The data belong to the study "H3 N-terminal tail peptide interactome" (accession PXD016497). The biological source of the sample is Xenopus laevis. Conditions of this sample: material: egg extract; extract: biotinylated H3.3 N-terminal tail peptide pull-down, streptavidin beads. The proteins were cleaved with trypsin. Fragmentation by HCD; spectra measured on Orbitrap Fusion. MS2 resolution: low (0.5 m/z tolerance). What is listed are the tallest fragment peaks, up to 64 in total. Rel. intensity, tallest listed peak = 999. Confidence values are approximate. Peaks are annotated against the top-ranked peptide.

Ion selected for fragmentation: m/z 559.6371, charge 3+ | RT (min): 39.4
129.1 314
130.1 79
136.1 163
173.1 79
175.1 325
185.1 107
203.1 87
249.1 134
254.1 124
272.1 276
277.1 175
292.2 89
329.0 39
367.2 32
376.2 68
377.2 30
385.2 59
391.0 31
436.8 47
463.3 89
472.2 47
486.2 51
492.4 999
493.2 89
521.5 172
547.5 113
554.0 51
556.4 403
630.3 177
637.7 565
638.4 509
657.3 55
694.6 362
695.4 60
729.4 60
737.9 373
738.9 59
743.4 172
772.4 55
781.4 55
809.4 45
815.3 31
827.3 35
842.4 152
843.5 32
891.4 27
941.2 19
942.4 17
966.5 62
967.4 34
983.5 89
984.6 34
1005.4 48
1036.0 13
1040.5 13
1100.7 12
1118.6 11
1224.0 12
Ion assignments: 175.1 y1; 815.3 y6; 983.5 y8; 492.4 y8++; 556.4 y9++; 637.7 y10++; 694.6 y11++; 463.3 y11+++; 737.9 y12++; 781.4 y13++; 521.5 y13+++; 203.1 b2; 966.5 y8-NH3; 547.5 y9-H2O++; 185.1 b2-H2O; 272.1 b3-H2O; 385.2 b4-H2O; 743.4 b13-NH3++ or b13-H2O++; 554.0 precursor-H2O+++; 136.1 immonium Y; 967.4 y8-NH3 13C; 984.6 y8 13C
Plausible peptides:
  DSSLYKPALEELRR, very strong, 99%
Modifications: none
Chemical formula: C73H121N21O24
Calculated mass: 1675.8893 Da
Mass error: +0.1 ppm
Cleavages seen: 8 of 13